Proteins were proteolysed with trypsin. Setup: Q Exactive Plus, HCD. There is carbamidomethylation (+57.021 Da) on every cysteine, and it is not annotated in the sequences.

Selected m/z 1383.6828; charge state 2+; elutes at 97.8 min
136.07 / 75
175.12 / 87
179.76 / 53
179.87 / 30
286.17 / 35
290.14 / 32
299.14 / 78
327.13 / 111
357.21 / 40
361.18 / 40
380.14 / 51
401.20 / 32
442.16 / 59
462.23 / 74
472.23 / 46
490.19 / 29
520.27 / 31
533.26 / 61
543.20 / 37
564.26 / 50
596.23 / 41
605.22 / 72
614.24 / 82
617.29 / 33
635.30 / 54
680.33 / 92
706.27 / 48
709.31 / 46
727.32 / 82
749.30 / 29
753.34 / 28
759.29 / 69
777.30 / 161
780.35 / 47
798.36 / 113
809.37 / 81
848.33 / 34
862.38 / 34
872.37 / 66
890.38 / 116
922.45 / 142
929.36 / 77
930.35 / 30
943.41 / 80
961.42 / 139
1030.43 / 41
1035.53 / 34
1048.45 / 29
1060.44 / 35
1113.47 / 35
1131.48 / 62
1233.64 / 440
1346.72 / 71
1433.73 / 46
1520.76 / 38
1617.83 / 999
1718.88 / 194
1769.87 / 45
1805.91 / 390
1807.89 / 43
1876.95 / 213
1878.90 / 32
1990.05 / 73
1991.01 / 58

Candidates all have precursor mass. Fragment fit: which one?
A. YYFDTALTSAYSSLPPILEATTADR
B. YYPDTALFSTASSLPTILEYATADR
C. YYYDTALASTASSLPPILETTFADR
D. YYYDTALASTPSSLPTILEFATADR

Option D: YYYDTALASTPSSLPTILEFATADR. The b and y ions that match come to 5 for A, 6 for B, 16 for C and 23 for D.

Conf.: high
Assigned peaks:
| m/z | ion |
|---|---|
| 136.07 | imm. Y |
| 175.12 | y1 |
| 286.17 | internal-TAL |
| 290.14 | y2 |
| 299.14 | a2 |
| 327.13 | b2 |
| 357.21 | internal-TALA |
| 361.18 | y3 |
| 380.14 | internal-YDT |
| 401.20 | internal-DTAL |
| 442.16 | internal-YYD |
| 462.23 | y4 |
| 490.19 | b3 |
| 533.26 | y5 |
| 543.20 | internal-YYDT |
| 605.22 | b4 |
| 680.33 | y6 |
| 706.27 | b5 |
| 749.30 | a6 |
| 759.29 | b6-H2O |
| 777.30 | b6 |
| 809.37 | y7 |
| 872.37 | b7-H2O |
| 890.38 | b7 |
| 922.45 | y8 |
| 943.41 | b8-H2O |
| 961.42 | b8 |
| 1030.43 | b9-H2O |
| 1048.45 | b9 |
| 1131.48 | b10-H2O |
| 1233.64 | y11 |
| 1346.72 | y12 |
| 1617.83 | y15 |
| 1718.88 | y16 |
| 1805.91 | y17 |
| 1876.95 | y18 |
| 1990.05 | y19 |